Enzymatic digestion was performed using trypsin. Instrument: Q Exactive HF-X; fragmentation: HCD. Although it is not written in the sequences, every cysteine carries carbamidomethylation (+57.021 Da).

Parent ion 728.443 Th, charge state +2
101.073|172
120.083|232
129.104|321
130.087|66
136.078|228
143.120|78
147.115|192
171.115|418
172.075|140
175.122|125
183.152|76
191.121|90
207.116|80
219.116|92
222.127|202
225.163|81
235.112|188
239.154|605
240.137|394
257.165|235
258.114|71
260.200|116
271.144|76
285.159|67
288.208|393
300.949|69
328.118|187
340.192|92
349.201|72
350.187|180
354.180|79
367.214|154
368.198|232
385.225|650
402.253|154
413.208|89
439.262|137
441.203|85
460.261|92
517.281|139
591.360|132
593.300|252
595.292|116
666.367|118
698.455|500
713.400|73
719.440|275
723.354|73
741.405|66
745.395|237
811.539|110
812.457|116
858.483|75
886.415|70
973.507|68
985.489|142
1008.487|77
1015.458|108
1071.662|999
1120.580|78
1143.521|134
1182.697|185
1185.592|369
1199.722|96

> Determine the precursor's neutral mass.
1454.871 Da, found by subtracting 1.00728 from the m/z and multiplying the difference by 2.

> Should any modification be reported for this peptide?
No modification to report.

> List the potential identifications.
QKQPYLPLEVIK (0.99)

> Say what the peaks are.
a1	101.073
y1-H2O	129.104
y1-NH3	130.087
Y immonium	136.078
y1	147.115
b2-H2O	239.154
b2-NH3	240.137
b2	257.165
y2	260.200
int. PLE	340.192
b3-H2O	367.214
b3-NH3	368.198
b3	385.225
int. PLEV	439.262
int. KQPY	517.281
y10-H2O++	591.360
y6	698.455
int. PYLPLE	713.400
precursor-H2O++	719.440
b6-NH3	741.405
y7	811.539
y9	1071.662
y10-NH3	1182.697
y10	1199.722

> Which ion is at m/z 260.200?
m/z 260.200 represents y2, namely the last 2 residues (IK), charge 1+.

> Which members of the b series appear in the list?
b2 and b3.